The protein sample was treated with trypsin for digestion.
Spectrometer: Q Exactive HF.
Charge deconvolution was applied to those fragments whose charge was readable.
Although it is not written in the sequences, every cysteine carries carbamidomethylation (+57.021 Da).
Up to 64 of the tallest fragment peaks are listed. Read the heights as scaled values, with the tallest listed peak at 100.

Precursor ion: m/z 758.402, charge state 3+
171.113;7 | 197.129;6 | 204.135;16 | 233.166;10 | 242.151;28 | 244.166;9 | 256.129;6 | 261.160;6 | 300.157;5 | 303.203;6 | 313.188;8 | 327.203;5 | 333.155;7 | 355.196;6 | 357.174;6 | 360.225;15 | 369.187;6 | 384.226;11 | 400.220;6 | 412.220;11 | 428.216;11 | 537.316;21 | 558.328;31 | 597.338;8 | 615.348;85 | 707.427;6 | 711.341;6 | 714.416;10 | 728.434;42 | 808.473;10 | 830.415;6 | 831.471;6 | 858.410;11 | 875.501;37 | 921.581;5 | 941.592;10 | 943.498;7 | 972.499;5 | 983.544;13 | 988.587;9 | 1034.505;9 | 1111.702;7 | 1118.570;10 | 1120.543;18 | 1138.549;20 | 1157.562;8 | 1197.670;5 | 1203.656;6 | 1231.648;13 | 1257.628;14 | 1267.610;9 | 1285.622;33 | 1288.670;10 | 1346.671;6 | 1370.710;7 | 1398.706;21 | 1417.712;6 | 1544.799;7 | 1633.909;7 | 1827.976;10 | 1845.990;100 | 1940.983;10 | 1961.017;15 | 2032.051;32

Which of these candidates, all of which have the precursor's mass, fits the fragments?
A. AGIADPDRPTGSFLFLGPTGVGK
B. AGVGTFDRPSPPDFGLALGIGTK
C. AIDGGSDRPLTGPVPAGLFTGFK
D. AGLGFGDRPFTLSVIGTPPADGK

AGIADPDRPTGSFLFLGPTGVGK, listed as A. The b and y ions that match come to 18 for A, 0 for B, 2 for C and 4 for D.

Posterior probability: 0.99
Fragment ions: 171.113 = internal-GI; 204.135 = y2; 233.166 = internal-FL-CO; 242.151 = b3; 256.129 = internal-PTG; 261.160 = internal-FL; 300.157 = internal-IAD; 303.203 = y3; 313.188 = b4; 355.196 = internal-PTGV; 360.225 = y4; 369.187 = internal-PDR; 400.220 = a5; 412.220 = internal-PTGVG; 428.216 = b5; 558.328 = y6; 597.338 = y7-H2O; 615.348 = y7; 728.434 = y8; 875.501 = y9; 972.499 = y19-NH3 2+; 988.587 = y10; 1120.543 = b12-H2O; 1138.549 = b12; 1257.628 = a13; 1267.610 = b13-H2O; 1285.622 = b13; 1370.710 = a14; 1398.706 = b14; 1633.909 = y16; 1827.976 = y18-H2O; 1845.990 = y18; 1961.017 = y19; 2032.051 = y20